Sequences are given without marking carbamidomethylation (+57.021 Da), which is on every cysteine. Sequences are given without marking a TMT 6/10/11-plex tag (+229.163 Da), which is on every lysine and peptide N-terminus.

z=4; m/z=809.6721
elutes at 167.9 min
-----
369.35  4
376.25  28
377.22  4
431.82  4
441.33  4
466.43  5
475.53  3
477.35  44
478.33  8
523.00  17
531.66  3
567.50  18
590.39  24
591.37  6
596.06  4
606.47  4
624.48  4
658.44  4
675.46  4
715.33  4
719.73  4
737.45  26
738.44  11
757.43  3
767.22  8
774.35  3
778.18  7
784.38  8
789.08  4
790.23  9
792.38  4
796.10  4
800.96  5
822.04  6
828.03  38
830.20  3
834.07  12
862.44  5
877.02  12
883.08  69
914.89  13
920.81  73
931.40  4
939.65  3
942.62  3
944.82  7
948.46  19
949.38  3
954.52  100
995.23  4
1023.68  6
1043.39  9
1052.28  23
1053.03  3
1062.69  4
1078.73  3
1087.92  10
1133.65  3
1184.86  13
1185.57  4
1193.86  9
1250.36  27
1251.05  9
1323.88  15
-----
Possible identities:
* GNSGLGFSIAGGTDNPHIGDDSSIFITK: almost certain, 99%
Calculated monoisotopic mass: 3234.6563 Da | Error: +0.9 ppm | Protein: Disks large homolog 1 (DLG1, Q12959) | Species: Homo sapiens | Residues whose order the peaks leave open: G1-L5, S8-I9, T13-S23
Fragment assignments:
369.35: y4(2+)
376.25: y1
377.22: y1 isotope
477.35: y2
478.33: y2 isotope
567.50: b10(2+)
590.39: y3
591.37: y3 isotope
658.44: b5
715.33: b6
737.45: y4
738.44: y4 isotope
862.44: b7
931.40: b8-H2O
995.23: y16(2+)
1023.68: y17(2+)
1052.28: y18(2+)
1062.69: b9
1087.92: y19(2+)
1133.65: b10
1193.86: b23(2+)
1250.36: b24(2+)
1323.88: b25(2+)

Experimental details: The biological source of the sample is Homo sapiens. Recorded for this sample: run type: fraction series; strain: Jurkat; material: cells; health: T-cell acute lymphoblastic leukemia cell line; time: 4 hours; tmt channels: vehicle (DMSO) x3, ALV1 1 µM, ALV2 1 µM; fraction: 3. Protease used: trypsin. Mass spectrometer: Orbitrap Fusion Lumos. Fragmentation method: CID. Fragments were measured at unit resolution, so match them within 0.5 m/z.